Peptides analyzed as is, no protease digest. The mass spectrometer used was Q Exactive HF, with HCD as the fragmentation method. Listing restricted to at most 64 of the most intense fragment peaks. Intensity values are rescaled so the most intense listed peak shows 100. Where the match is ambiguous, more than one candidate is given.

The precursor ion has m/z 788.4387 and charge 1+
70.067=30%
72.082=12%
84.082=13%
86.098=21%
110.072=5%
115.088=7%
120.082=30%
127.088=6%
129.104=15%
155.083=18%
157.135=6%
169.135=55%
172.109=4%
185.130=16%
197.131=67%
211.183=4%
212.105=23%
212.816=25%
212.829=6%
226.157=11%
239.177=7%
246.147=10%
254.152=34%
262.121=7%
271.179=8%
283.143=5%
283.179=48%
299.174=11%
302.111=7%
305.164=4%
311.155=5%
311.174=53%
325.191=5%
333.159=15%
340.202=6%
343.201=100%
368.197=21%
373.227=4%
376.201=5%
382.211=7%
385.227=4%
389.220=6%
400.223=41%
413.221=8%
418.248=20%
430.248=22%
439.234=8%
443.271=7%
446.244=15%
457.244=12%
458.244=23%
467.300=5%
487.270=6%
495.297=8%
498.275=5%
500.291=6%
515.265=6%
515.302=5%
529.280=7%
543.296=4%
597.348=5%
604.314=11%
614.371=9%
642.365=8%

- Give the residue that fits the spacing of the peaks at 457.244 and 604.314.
  Delta = 147.070; match: phenylalanine (F) (residue mass 147.068).

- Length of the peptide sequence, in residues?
  Residues: 9.

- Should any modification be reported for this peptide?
  The answer is no.

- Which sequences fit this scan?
  1) ALFGGPVGA (0.98)

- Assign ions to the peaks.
  70.067 (imm P), 72.082 (imm V), 86.098 (imm L/I), 120.082 (imm F), 157.135 (a2), 185.130 (b2), 212.105 (GGP internal), 246.147 (y3), 254.152 (GPV internal), 262.121 (FGG internal), 311.174 (GGPV internal), 325.191 (y4-18), 343.201 (y4), 389.220 (b4), 400.223 (y5), 418.248 (a5), 446.244 (b5), 457.244 (y6), 515.302 (a6), 543.296 (b6), 604.314 (y7), 614.371 (a7), 642.365 (b7)